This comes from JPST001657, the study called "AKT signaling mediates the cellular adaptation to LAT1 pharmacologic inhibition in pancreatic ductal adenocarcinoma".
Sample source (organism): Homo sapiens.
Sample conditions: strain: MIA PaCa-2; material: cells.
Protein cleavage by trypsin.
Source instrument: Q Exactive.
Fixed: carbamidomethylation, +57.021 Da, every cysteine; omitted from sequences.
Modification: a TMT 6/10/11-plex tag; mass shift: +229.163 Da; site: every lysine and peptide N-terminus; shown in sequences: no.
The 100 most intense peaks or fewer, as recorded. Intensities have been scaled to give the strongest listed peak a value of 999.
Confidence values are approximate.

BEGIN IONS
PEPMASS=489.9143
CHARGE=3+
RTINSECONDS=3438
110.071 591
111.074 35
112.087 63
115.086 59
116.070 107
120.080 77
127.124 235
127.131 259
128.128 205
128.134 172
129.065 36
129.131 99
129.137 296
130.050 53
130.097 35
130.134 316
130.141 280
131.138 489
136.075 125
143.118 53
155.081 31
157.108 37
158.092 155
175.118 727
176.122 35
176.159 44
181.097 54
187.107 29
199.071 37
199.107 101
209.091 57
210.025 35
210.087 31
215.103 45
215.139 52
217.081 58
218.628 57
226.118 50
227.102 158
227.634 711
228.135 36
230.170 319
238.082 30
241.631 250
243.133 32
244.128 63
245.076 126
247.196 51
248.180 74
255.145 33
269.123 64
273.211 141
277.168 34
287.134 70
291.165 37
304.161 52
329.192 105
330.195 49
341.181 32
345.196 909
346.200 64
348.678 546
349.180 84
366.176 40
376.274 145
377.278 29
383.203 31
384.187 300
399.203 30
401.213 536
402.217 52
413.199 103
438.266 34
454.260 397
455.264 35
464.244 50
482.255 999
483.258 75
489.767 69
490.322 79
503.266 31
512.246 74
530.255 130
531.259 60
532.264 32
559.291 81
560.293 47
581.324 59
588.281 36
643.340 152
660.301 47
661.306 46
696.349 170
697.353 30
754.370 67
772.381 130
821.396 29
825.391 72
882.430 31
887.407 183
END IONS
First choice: DHVDELEPER, probability 0.99
Modified residues: only the fixed ones
Precursor mass error: +0.4 ppm
Matched intensity: 78%
Backbone bonds with an ion: 9 of 9
From protein: Pericentrin (PCNT, O95613)
Taxon: Homo sapiens
Observed mass: 1466.721 Da
Peaks accounted for:
110.07: immonium H
111.07: immonium H 13C
112.09: immonium R-NH3
127.12: reporter
127.13: reporter
128.13: reporter
128.13: reporter
129.13: reporter
129.14: reporter
130.13: reporter
130.14: reporter
131.14: reporter
157.11: y1-H2O
158.09: y1-NH3
175.12: y1
176.12: y1 13C
187.11: int VD-CO
199.11: int EP-CO
209.09: int EP-H2O
215.10: int VD
215.14: int EL-CO
217.08: int DE-CO
227.10: int EP
230.17: intact tag
241.63: b2(2+)
243.13: int EL
245.08: int DE
287.13: y2-NH3
291.17: b3(2+)
304.16: y2
345.20: b1
346.20: b1 13C
348.68: b4(2+)
349.18: b4(2+) 13C
383.20: y3-H2O
384.19: y3-NH3
401.21: y3
402.22: y3 13C
413.20: b5(2+)
454.26: a2
455.26: a2 13C
464.24: b2-H2O
482.26: b2
483.26: b2 13C
512.25: y4-H2O
530.26: y4
531.26: y4 13C
532.26: y4 13C2
581.32: b3
643.34: y5
696.35: b4
697.35: b4 13C
754.37: y6-H2O
772.38: y6
825.39: b5
887.41: y7